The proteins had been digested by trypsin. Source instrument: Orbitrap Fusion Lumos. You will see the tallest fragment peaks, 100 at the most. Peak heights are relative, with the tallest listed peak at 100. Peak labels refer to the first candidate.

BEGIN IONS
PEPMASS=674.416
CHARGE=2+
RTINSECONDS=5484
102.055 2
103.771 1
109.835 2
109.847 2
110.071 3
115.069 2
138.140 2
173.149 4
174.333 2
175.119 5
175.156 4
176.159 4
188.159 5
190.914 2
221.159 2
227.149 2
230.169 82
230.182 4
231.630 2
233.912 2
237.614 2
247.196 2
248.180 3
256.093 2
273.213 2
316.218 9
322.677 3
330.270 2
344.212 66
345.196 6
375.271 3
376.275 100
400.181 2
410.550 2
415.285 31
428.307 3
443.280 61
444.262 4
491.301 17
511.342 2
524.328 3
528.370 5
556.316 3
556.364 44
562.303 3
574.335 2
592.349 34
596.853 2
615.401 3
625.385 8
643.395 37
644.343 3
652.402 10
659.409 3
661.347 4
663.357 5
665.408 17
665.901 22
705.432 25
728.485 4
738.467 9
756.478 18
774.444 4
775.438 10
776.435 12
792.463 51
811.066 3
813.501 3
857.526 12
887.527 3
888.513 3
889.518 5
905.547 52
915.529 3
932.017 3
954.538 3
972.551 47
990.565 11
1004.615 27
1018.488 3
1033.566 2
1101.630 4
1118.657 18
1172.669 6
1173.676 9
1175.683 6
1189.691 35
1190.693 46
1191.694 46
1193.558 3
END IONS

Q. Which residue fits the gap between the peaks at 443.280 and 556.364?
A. The spacing of 113.084 matches leucine or isoleucine (L/I), whose residue mass is 113.084.

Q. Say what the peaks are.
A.
- 376.275: y1
- 491.301: y2
- 592.349: y3
- 705.432: y4
- 792.463: y5
- 905.547: y6
- 1004.615: y7
- 344.212: b1
- 443.280: b2
- 556.364: b3
- 643.395: b4
- 756.478: b5
- 857.526: b6
- 972.551: b7
- 574.335: y3-H2O
- 775.438: y5-NH3
- 888.513: y6-NH3
- 625.385: b4-H2O
- 738.467: b5-H2O
- 954.538: b7-H2O
- 316.218: a1
- 415.285: a2
- 528.370: a3
- 615.401: a4
- 728.485: a5
- 665.408: precursor-H2O²⁺
- 665.901: precursor-NH3²⁺
- 230.169: intact tag

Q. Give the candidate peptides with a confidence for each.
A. (+229.16)-NVLSLTDK(+229.16) (99%)

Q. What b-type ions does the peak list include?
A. b1, b2, b3, b4, b5, b6 and b7.